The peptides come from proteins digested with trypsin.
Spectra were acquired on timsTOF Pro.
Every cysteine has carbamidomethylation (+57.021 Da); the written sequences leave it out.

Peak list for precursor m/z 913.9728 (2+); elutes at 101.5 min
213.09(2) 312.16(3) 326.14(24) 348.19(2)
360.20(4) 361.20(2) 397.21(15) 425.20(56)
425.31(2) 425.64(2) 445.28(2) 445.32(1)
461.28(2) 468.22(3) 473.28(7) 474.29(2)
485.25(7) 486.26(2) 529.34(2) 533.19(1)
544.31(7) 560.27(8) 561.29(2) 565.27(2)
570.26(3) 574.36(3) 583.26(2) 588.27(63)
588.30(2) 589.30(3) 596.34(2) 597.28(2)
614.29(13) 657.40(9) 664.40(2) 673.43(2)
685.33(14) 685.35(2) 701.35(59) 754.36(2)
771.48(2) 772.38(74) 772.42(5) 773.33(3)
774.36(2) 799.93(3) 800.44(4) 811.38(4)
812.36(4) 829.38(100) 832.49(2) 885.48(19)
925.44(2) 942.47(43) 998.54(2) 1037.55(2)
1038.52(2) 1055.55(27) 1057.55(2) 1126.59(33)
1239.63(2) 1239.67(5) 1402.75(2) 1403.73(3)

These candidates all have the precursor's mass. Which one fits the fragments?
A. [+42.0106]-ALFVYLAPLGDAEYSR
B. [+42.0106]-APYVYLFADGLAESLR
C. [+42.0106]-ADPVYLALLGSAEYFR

Answer: C

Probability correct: 0.99
Fragment matches:
312.16 → internal DPV
326.14 → b3
348.19 → internal YLA
397.21 → a4
425.20 → b4
461.28 → internal YLAL
468.22 → y3-NH3
473.28 → internal PVYL
485.25 → y3
544.31 → internal PVYLA
560.27 → a5
570.26 → b5-H2O
588.27 → b5
614.29 → y4
657.40 → internal PVYLAL
685.33 → y5
701.35 → b6
754.36 → y6-H2O
799.93 → y14 2+
800.44 → y14 2+ iso1
811.38 → y7-H2O
812.36 → y7-NH3
829.38 → y7
885.48 → b8
925.44 → y8-NH3
942.47 → y8
1037.55 → y9-H2O
1038.52 → y9-NH3
1055.55 → y9
1126.59 → y10
1239.67 → y11